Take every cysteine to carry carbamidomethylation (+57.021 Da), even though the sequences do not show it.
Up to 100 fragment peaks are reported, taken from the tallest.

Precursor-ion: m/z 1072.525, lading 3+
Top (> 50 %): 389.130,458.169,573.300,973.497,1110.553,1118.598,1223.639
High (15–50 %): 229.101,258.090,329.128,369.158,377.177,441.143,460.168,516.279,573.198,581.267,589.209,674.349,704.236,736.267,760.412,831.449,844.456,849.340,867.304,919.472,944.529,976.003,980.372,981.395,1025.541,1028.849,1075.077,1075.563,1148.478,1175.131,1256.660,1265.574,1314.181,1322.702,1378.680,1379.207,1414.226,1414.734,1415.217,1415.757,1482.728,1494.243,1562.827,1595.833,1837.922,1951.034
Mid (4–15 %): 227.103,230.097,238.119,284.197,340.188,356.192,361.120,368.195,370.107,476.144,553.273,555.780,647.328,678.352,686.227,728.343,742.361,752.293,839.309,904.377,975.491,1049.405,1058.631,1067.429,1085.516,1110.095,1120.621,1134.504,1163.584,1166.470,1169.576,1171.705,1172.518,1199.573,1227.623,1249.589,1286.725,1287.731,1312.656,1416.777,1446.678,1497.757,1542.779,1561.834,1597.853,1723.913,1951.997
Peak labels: y_3 377.177; y_5 573.300; y_6 674.349; y_7 844.456; y_8 973.497; y_9 1110.553; y_9^2+ 555.780; y_10 1223.639; y_11 1322.702; y_12 1482.728; y_13 1595.833; y_14 1723.913; y_15 1837.922; y_15^2+ 919.472; y_16 1951.034; y_16^2+ 976.003; y_17^2+ 1025.541; y_18^2+ 1075.077; y_19^2+ 1118.598; y_20^2+ 1175.131; y_21^2+ 1256.660; y_22^2+ 1314.181; y_23^2+ 1378.680; y_24^2+ 1414.226; y_25^2+ 1494.243; y_26^2+ 1542.779; y_26^3+ 1028.849; b_2 229.101; b_3 389.130; b_4 460.168; b_5 589.209; b_6 704.236; b_7 867.304; b_8 980.372; b_9 1067.429; b_10 1166.470; b_11 1265.574; y_19-17^2+ 1110.095; b_6-18 686.227; b_9-18 1049.405; b_10-18 1148.478; a_7 839.309; PC-28 internal 230.097; PC internal 258.090; PCA internal 329.128; LNQ internal 356.192; CAE internal 361.120; PCAE internal 458.169; CAED internal 476.144; PCAED internal 573.198; y_24^2+ iso1 1414.734
Assignment: MPCAEDYLSVVLNQLCVLHEK[+42.0106]TPVSDR - 0.90
Bond coverage: 23 of 26 | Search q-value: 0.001 | Organism: Homo sapiens | Order not fixed by the main ion series: P23-V24, S25-R27

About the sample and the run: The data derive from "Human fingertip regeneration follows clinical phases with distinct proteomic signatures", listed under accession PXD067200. Source species: Homo sapiens. Proteins were proteolysed with trypsin. Instrument of acquisition: Q Exactive HF.